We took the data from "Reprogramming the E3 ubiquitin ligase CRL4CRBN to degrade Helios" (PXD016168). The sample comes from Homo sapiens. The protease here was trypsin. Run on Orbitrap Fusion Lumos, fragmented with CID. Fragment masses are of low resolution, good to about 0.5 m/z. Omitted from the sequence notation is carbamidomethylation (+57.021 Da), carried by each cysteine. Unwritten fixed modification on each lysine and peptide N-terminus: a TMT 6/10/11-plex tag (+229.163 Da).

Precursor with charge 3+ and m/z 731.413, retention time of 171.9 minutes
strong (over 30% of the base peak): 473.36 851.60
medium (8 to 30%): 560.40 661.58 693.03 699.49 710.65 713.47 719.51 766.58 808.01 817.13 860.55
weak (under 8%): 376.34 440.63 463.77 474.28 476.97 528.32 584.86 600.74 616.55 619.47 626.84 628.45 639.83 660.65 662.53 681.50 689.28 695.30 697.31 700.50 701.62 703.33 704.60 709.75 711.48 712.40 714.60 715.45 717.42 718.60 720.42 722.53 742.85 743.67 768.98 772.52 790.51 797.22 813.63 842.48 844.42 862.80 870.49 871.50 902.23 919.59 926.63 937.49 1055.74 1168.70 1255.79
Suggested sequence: NQEIVIEISFETSPK 99%
Mods: only the fixed ones; Monoisotopic mass: 2191.2142 Da; Share of listed intensity explained: 65%; Bond coverage: 10 of 14; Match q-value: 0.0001; Protein match: Leukotriene A-4 hydrolase (LTA4H, P09960); Location: 98-112; Protein's organism: Homo sapiens; Measured neutral mass: 2191.217 Da
Labelled peaks:
851.60,b13-H2O^2
473.36,y2
817.13,b12^2
661.58,y4
860.55,b13^2
693.03,b10-H2O^2
808.01,b12-H2O^2
560.40,y3
766.58,b11^2
584.86,b8^2
474.28,y2 isotope
628.45,b9^2
528.32,b7^2
790.51,y5
1168.70,b8
376.34,y1
919.59,y6-H2O
926.63,b6
937.49,y6
772.52,y5-H2O
813.63,b5
1055.74,b7
662.53,y4 isotope
1255.79,b9